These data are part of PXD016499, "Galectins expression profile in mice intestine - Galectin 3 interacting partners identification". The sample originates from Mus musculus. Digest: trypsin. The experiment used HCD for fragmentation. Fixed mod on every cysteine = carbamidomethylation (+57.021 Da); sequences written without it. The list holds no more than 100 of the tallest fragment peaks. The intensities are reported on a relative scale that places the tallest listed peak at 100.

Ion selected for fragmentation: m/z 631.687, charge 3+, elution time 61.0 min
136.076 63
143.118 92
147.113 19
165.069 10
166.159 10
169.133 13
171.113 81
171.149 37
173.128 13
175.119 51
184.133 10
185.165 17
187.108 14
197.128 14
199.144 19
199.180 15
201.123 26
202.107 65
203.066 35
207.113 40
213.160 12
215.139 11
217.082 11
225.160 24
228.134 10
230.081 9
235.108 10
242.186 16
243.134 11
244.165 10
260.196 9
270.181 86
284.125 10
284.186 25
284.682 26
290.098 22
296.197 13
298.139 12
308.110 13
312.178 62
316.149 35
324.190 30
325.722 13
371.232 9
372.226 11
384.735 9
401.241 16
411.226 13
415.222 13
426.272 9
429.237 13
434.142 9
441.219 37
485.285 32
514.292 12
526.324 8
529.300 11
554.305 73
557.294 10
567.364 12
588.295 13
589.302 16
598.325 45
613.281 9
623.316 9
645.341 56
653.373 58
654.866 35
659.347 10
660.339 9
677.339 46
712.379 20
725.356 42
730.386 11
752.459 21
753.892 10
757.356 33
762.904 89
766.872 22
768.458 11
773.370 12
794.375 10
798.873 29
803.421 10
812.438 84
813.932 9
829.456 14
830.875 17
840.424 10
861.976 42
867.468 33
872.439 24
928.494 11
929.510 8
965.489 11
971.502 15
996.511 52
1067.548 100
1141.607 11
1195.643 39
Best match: GLVVTDIKAEDVVLEHR
How sure: 99%
PTMs: none | Formula: C83H141N23O27 | Theoretical neutral mass: 1892.0367 Da | Intensity explained: 53% | Taxon: Mus musculus
Marked peaks: y1 at 175.119 | y2 at 312.178 | y3 at 441.219 | y4 at 554.305 | y5 at 653.373 | y7 at 867.468 | y8 at 996.511 | y9 at 1067.548 | y10 at 1195.643 | y10 2+ at 598.325 | y11 2+ at 654.866 | y12 2+ at 712.379 | y13 2+ at 762.904 | y14 2+ at 812.438 | y15 2+ at 861.976 | b2 at 171.113 | b3 at 270.181 | b11 at 1141.607 | y13-H2O 2+ at 753.892 | a2 at 143.118 | a3 at 242.186 | int. VV-CO at 171.149 | int. VT-CO at 173.128 | int. LV-CO at 185.165 | int. VV at 199.144 | int. VT at 201.123 | int. LV at 213.160 | int. LE-CO at 215.139 | int. TD at 217.082 | int. LE at 243.134 | int. VTD-H2O at 298.139 | int. VTD at 316.149 | int. VVTD at 415.222 | int. VTDI at 429.237